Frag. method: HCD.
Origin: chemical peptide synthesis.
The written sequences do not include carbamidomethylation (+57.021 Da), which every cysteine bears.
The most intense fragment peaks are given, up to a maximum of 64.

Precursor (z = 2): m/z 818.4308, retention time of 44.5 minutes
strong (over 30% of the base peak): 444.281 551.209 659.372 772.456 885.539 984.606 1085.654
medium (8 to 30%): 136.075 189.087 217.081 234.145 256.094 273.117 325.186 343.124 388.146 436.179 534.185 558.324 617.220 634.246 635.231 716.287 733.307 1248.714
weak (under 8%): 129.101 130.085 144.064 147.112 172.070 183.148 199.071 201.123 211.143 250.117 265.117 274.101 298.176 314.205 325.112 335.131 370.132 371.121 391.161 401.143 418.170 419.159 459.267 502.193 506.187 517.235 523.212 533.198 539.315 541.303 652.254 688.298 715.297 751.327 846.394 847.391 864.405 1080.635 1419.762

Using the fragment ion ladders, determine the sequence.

Since the precursor at m/z 818.4308 has charge 2+, its neutral mass is 1634.847 Da.

Take water plus a proton (19.018) as the start and read the y series from the C-terminus:
y1 147.112: +128.094 = K
y2 234.145: +87.033 = S
y4 444.281: +210.136 = a gap that fits L/I + P (order open)
y5 558.324: +114.043 = N
y6 659.372: +101.048 = T
y7 772.456: +113.084 = L/I
y8 885.539: +113.083 = L/I
y9 984.606: +99.067 = V
y10 1085.654: +101.048 = T
y11 1248.714: +163.060 = Y
Intact peptide (MH+) less the final y ion: 387.14 = residues left unassigned

Starting from a proton (1.007), the b series reads from the N-terminus:
b2 217.081: +216.074 = a gap that fits D + T, or E + S (order open)
b3 274.101: +57.020 = G
b4 388.146: +114.045 = N
b5 551.209: +163.063 = Y
b6 652.254: +101.045 = T
b7 751.327: +99.073 = V
b8 864.405: +113.078 = L/I

Together the steps give [216.074]GNYTVLLTN[210.136]SK, with each open stretch written as its mass. Read L as L or I.

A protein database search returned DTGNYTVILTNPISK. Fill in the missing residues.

The gap of 216.074 is DT, calculated 216.075.
The gap of 210.136 is PI, calculated 210.137.
Calculated mass 1634.852 Da; observed 1634.847 Da.

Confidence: 99%
Identified fragments:
- 129.101: y1-H2O
- 130.085: y1-NH3
- 136.075: imm(Y)
- 147.112: y1
- 172.070: int. GN
- 183.148: int. PI-CO
- 189.087: a2
- 199.071: b2-H2O
- 201.123: int. TV
- 211.143: int. PI
- 217.081: b2
- 234.145: y2
- 256.094: b3-H2O
- 265.117: int. YT
- 273.117: int. TGN
- 274.101: b3
- 298.176: int. PIS
- 314.205: int. TVI
- 325.186: int. NPI
- 370.132: b4-H2O
- 371.121: b4-NH3
- 388.146: b4
- 436.179: int. TGNY
- 444.281: y4
- 523.212: a5
- 533.198: b5-H2O
- 534.185: b5-NH3
- 541.303: y5-NH3
- 551.209: b5
- 558.324: y5
- 634.246: b6-H2O
- 635.231: b6-NH3
- 652.254: b6
- 659.372: y6
- 733.307: b7-H2O
- 751.327: b7
- 772.456: y7
- 846.394: b8-H2O
- 847.391: b8-NH3
- 864.405: b8
- 885.539: y8
- 984.606: y9
- 1085.654: y10
- 1248.714: y11